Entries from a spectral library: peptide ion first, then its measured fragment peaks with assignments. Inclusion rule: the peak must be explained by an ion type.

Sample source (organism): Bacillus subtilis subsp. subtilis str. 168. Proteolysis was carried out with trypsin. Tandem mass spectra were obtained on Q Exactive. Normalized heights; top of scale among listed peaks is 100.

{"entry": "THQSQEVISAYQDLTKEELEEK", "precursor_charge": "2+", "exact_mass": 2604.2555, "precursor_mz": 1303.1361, "mz": [110.07, 239.11, 266.12, 276.16, 349.16, 367.17, 387.19, 405.20, 454.20, 518.28, 564.25, 582.26, 647.33, 683.31, 694.29, 711.31, 776.37, 810.37, 904.46, 923.46, 1005.51, 1063.52, 1118.62, 1233.62, 1524.75, 1682.81, 1683.78, 1795.88, 2605.26], "ab": [10, 78, 4, 7, 5, 36, 7, 7, 11, 10, 5, 11, 9, 5, 6, 39, 10, 48, 12, 50, 13, 7, 9, 7, 10, 25, 18, 19, 100], "annotation": ["imm. H", "b2", "internal HQ", "y2", "b3-H2O", "b3", "y3-H2O", "y3", "b4", "y4", "b5-H2O", "b5", "y5", "a6", "b6-NH3", "b6", "y6", "b7", "y7", "b8", "y8", "b10-H2O", "y9", "y10", "y12", "y14", "b15-H2O", "y15", "precursor"]}
Est. probability: 99%

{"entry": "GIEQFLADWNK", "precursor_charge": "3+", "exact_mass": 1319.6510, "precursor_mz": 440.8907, "mz": [102.06, 120.08, 129.10, 143.12, 147.11, 159.09, 171.11, 240.10, 244.13, 258.11, 261.16, 274.12, 300.15, 302.11, 428.22, 430.21, 447.24, 562.26, 575.28, 633.30], "ab": [8, 86, 21, 100, 9, 36, 19, 33, 4, 29, 36, 9, 12, 9, 4, 4, 32, 21, 6, 56], "annotation": ["imm. E", "imm. F", "y1-H2O", "a2", "y1", "imm. W", "b2", "internal EQ-H2O", "y2-NH3", "internal EQ", "y2", "internal DW-CO", "b3", "internal DW", "b4", "y3-NH3", "y3", "y4", "b5", "y5"]}
Est. probability: 99%

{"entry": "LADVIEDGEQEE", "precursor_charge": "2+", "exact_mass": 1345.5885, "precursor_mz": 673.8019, "mz": [101.07, 102.06, 130.05, 148.06, 157.13, 159.08, 185.13, 185.17, 187.07, 187.11, 213.16, 215.10, 240.10, 243.14, 258.11, 259.09, 277.10, 286.14, 300.15, 302.10, 315.13, 328.19, 358.16, 371.23, 387.15, 399.22, 405.16, 430.16, 431.14, 457.23, 484.31, 512.30], "ab": [15, 37, 41, 73, 19, 5, 24, 8, 18, 21, 4, 12, 13, 8, 26, 68, 11, 12, 100, 19, 7, 14, 7, 44, 27, 53, 8, 14, 5, 5, 9, 6], "annotation": ["imm. Q", "imm. E", "y1-H2O", "y1", "a2", "internal AD-CO", "b2", "internal VI-CO", "internal AD", "internal DV-CO", "internal VI", "internal DV", "internal EQ-H2O", "internal IE", "internal EQ", "y2-H2O", "y2", "internal ADV", "b3", "internal EDG", "internal GEQ", "internal DVI", "internal IED", "a4", "y3-H2O", "b4", "y3", "internal DGEQ", "internal EDGE", "internal DVIE", "a5", "b5"]}
Est. probability: 99%

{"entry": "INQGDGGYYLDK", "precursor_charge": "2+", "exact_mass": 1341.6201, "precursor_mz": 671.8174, "mz": [101.07, 101.11, 129.10, 130.09, 136.08, 147.11, 200.14, 211.11, 228.13, 243.11, 244.13, 249.16, 262.14, 277.16, 375.22, 538.29, 815.40, 987.44, 1097.49, 1098.48, 1115.50, 1229.54], "ab": [29, 6, 50, 33, 36, 67, 19, 20, 65, 39, 7, 20, 77, 25, 33, 39, 57, 100, 38, 39, 14, 8], "annotation": ["imm. Q", "imm. K", "y1-H2O", "y1-NH3", "imm. Y", "y1", "a2", "b2-NH3", "b2", "internal NQ", "y2-H2O", "internal YL-CO", "y2", "internal YL", "y3", "y4", "y7", "y9", "y10-H2O", "y10-NH3", "y10", "y11"]}
Est. probability: 99%